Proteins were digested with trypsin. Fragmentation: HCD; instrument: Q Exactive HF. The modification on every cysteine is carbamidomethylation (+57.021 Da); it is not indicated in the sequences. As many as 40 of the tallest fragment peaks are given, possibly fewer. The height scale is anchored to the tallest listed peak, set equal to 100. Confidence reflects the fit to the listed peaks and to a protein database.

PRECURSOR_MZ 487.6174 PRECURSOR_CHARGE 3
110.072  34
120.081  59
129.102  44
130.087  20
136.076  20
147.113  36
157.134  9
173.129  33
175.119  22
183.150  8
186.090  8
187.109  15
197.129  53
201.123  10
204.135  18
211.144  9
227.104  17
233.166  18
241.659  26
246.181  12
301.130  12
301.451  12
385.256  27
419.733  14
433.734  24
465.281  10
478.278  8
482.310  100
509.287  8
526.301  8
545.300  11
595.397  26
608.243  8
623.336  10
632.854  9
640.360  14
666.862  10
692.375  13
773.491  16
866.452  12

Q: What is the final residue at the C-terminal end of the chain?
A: R, arginine.

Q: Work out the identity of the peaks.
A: y4 482.310 | Imm-F 120.081 | Imm-H 110.072 | y3 385.256 | y4²⁺ 241.659 | y5 595.397 | b7²⁺ 433.734 | y1 175.119 | PE internal 227.104 | b5 640.360 | b7 866.452 | b5-NH3 623.336 | y4-NH3 465.281 | LP internal 211.144 | b4-NH3 509.287 | LP-CO internal 183.150

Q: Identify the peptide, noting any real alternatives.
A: KIHFNPELPPLR
Est. probability: 0.99

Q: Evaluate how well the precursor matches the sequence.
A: Expected m/z 487.6173; deviation +0.3 ppm.